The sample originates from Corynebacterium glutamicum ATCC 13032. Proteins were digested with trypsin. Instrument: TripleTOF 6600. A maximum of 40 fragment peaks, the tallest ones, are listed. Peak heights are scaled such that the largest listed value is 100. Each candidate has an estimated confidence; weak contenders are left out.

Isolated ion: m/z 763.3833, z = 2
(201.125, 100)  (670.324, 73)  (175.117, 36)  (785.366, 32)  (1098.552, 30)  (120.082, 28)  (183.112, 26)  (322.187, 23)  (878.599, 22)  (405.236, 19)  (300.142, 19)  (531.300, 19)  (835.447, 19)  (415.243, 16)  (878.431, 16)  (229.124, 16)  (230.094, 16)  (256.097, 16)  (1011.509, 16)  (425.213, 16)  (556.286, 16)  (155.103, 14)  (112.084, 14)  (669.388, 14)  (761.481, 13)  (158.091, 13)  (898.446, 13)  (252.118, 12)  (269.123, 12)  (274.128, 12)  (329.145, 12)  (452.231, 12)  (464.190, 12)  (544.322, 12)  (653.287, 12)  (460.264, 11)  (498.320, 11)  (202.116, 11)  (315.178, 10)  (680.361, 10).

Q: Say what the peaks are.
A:
- a2, 201.125
- y5, 670.324
- y1, 175.117
- y6, 785.366
- y9, 1098.552
- immonium F, 120.082
- y2, 322.187
- y8, 1011.509
- y4, 556.286
- y1-NH3, 158.091
- y7, 898.446
- y3-NH3, 452.231

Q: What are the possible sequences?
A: DLAQSLLDNSFFR (very strong)

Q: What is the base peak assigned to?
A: What appears at m/z 201.125 is a2, namely the first 2 residues (DL), charge 1+, minus CO.

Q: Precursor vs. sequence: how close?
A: The mass error is -3.4 ppm, as the calculated m/z is 763.3859.